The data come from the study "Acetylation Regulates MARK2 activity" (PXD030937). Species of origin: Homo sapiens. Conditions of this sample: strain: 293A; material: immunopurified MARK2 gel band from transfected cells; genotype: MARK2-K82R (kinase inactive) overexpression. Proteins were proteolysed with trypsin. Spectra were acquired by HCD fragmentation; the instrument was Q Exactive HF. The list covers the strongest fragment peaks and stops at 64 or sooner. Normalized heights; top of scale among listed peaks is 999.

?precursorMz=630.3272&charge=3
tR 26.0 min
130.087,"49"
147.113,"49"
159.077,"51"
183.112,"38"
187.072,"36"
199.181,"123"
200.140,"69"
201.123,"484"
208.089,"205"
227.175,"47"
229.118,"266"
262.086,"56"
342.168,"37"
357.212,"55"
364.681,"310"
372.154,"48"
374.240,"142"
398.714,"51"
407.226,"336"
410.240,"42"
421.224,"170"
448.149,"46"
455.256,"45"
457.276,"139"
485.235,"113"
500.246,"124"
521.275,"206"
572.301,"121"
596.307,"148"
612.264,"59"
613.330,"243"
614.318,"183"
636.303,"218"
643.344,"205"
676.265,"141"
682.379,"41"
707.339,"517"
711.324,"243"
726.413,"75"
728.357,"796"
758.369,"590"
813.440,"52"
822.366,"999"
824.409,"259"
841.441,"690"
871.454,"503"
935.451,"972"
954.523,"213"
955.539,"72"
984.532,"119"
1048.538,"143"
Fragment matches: y1 +K at 147.11 | y3 +NI at 374.24 | y4 +M[Oxidation] at 521.28 | y5 +D at 636.30 | y6 +A at 707.34 | y7 +D at 822.37 | y8 +L at 935.45 | y9 +L at 1048.54 | b2 +DL at 229.12 | b3 +K at 357.21 | b5 +AE[Carbamidomethyl] at 614.32 | b6 +N at 728.36 | b6(2+) at 364.68 | b7 +L at 841.44 | b7(2+) at 421.22 | b8 +L at 954.52 | b13(2+) at 758.37 | y1-NH3 at 130.09 | y4-CH4SO at 457.28 | y6-CH4SO at 643.34 | y8-CH4SO at 871.45 | y9-CH4SO at 984.53 | y10-H2O(2+) at 572.30 | b4-H2O at 410.24 | b5-H2O at 596.31 | b6-NH3 at 711.32 | b7-NH3 at 824.41 | a2 at 201.12 | internal DA-CO at 159.08 | internal DA at 187.07 | internal LL-CO at 199.18 | internal KA at 200.14 | internal LL at 227.18 | internal M[Oxidation]N at 262.09 | internal AE[Carbamidomethyl]N at 372.15 | internal ADM[Oxidation]N at 448.15 | internal AE[Carbamidomethyl]NL at 485.24 | internal KAE[Carbamidomethyl]N at 500.25
Possible sequences:
- DLKAE[Carbamidomethyl]NLLLDADM[Oxidation]NIK 0.60
- DLK[Carbamidomethyl]AENLLLDADM[Oxidation]NIK 0.10
Too few site-determining ions to place the modification firmly.
Measured neutral mass: 1887.960 Da